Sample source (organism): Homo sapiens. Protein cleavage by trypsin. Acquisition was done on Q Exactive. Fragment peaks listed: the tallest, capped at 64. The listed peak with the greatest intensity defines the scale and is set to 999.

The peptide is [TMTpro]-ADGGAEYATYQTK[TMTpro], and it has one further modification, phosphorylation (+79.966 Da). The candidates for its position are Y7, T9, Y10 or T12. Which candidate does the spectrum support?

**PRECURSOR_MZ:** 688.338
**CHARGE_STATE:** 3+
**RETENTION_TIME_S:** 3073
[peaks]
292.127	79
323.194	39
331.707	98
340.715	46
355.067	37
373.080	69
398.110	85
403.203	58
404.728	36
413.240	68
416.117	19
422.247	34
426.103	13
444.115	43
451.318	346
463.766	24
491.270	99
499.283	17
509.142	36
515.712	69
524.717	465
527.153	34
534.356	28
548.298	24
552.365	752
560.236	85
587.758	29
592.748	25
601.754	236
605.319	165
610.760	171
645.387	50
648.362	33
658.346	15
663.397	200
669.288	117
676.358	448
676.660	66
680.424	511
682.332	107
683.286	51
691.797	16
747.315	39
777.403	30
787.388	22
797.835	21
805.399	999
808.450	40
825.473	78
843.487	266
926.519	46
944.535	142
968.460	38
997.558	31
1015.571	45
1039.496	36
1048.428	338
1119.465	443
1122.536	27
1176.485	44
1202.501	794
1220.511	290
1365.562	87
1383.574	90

The modification is on Y7: [TMTpro]-ADGGAEY[Phospho]ATYQTK[TMTpro]. Take y5 at 944.535, b7 at 1048.428 and b8 at 1119.465: this evidence fits Y7 and not T9. Supporting ion data: b7 at 1048.428, b8 at 1119.465 and b9 at 1220.511. Fit: Y7, not Y10. The assignment to Y7 agrees with y2 at 552.365, y3 at 680.424 and b8 at 1119.465, while the assignment to T12 does not.

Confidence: 99%
Peak labels: 292.127 -> internal YQ, 331.707 -> y3-18^2, 340.715 -> y3^2, 355.067 -> internal EY[Phospho]-18, 373.080 -> internal EY[Phospho], 413.240 -> y4-18^2, 422.247 -> y4^2, 426.103 -> internal AEY[Phospho]-18, 444.115 -> internal AEY[Phospho], 451.318 -> y1, 463.766 -> y5-18^2, 499.283 -> y6-18^2, 534.356 -> y2-18, 548.298 -> b3, 552.365 -> y2, 605.319 -> b4, 648.362 -> a5, 658.346 -> b5-18, 663.397 -> y3-17, 676.358 -> b5, 680.424 -> y3, 682.332 -> p-18^3, 777.403 -> a6, 787.388 -> b6-18, 805.399 -> b6, 825.473 -> y4-18, 843.487 -> y4, 926.519 -> y5-18, 944.535 -> y5, 997.558 -> y6-18, 1015.571 -> y6, 1048.428 -> b7, 1119.465 -> b8, 1202.501 -> b9-18, 1220.511 -> b9, 1365.562 -> b10-18, 1383.574 -> b10